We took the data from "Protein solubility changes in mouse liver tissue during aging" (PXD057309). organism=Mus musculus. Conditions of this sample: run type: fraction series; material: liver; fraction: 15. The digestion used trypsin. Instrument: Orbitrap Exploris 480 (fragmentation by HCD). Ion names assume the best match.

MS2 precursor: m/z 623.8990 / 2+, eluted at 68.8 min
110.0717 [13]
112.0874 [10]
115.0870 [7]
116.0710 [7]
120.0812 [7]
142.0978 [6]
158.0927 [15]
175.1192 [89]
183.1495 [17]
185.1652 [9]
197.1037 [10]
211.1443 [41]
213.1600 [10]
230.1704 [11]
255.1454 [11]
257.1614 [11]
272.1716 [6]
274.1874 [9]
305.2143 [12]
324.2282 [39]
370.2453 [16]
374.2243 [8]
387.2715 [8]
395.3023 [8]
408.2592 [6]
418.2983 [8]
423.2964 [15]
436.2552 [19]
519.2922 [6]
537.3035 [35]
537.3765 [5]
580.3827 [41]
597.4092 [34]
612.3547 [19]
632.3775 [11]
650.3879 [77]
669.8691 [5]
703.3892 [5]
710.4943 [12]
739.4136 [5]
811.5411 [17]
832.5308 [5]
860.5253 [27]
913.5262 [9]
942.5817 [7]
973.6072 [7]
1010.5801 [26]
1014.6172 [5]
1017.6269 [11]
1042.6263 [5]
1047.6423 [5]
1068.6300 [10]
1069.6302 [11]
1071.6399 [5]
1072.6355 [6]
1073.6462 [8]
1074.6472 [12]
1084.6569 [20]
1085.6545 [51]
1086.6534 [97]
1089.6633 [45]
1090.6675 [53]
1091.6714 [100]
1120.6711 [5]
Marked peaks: 175.1192 = y1 +R; 274.1874 = y2 +V; 387.2715 = y3 +L; 597.4092 = y5 +PL; 710.4943 = y6 +I; 811.5411 = y7 +T; 436.2552 = b1 +[TMTpro]-M; 537.3035 = b2 +T; 650.3879 = b3 +I; 860.5253 = b5 +PL; 973.6072 = b6 +L; 158.0927 = y1-NH3; 257.1614 = y2-NH3; 370.2453 = y3-NH3; 580.3827 = y5-NH3; 519.2922 = b2-H2O; 632.3775 = b3-H2O; 408.2592 = a1; 832.5308 = a5; 324.2282 = int(IPL); 423.2964 = int(PLLV); 112.0874 = immonium R-NH3; 305.2143 = intact tag
Peptide call: [TMTpro]-MTIPLLVR
ID confidence: 99%
Calculated monoisotopic mass: 1245.7804 Da; Mass error: +2.5 ppm; Intensity explained: 42%; Residues the ladder does not order: P4-L5